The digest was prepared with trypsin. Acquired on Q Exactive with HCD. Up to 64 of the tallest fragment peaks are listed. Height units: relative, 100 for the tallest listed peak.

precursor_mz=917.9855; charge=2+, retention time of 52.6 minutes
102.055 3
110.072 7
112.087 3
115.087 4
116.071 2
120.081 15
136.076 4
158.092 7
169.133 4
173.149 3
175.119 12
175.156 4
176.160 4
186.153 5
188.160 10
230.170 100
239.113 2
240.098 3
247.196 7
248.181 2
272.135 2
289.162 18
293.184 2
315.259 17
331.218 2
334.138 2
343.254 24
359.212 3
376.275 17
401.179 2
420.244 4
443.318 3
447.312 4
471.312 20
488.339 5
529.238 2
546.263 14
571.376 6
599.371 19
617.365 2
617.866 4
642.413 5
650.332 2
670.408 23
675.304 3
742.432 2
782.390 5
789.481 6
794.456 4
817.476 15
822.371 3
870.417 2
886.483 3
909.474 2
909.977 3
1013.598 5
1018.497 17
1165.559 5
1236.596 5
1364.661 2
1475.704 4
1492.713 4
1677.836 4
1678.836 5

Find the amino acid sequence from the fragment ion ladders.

The precursor at m/z 917.9855, charge 2+, has a neutral mass of 1833.956 Da.

In the y series, reading runs from the C-terminus and begins at water plus a proton (19.018):
y1 175.119: +156.101 = R
y(n) 289.162: +114.043 = possibly N, or G + G
y(n) 546.263: +257.101 = possibly A + W, or C(+57.02) + P, or E + Q (order not shown)
y(n) 675.304: +129.041 = E
y(n) 822.371: +147.067 = F
y(n) 1018.497: +196.126 = possibly P + V (order not shown)
y(n) 1165.559: +147.062 = F
y(n) 1236.596: +71.037 = A
y(n) 1364.661: +128.065 = Q
y(n) 1492.713: +128.052 = Q
Between the last y ion and the whole peptide (MH+): 342.25 = L/I with the terminal +229.16

b series from the N-terminal end, starting value H+ (1.007):
b1 343.254: +342.247 = L/I with the terminal +229.16
b2 471.312: +128.058 = Q
b3 599.371: +128.059 = Q
b4 670.408: +71.037 = A
b5 817.476: +147.068 = F
b7 1013.598: +196.122 = possibly P + V (order not shown)

Result: [TMT6plex]-LQQAF<gap 196.122>FE<gap 257.101><gap 114.043>R, incomplete where a mass is shown. Leu and Ile weigh the same, so both are written L.

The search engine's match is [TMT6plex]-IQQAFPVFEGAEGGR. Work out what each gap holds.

196.122 = PV (calculated 196.121)
257.101 = GAE (calculated 257.101)
114.043 = GG (calculated 114.043)
Peptide mass: 1833.958 Da (calculated).

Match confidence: almost certain, 99%
Interpreted peaks:
102.06,immonium E
112.09,immonium R-NH3
120.08,immonium F
158.09,y1-NH3
175.12,y1
230.17,intact tag
272.14,y3-NH3
289.16,y3
315.26,a1
334.14,internal-FEG
343.25,b1
401.18,y4-NH3
443.32,a2
471.31,b2
529.24,y6-NH3
546.26,y6
571.38,a3
599.37,b3
642.41,a4
670.41,b4
675.30,y7
789.48,a5
817.48,b5
822.37,y8
909.47,precursor-NH3 2+
909.98,precursor-NH3 2+ iso1
1013.60,b7
1018.50,y10
1165.56,y11
1236.60,y12
1364.66,y13
1492.71,y14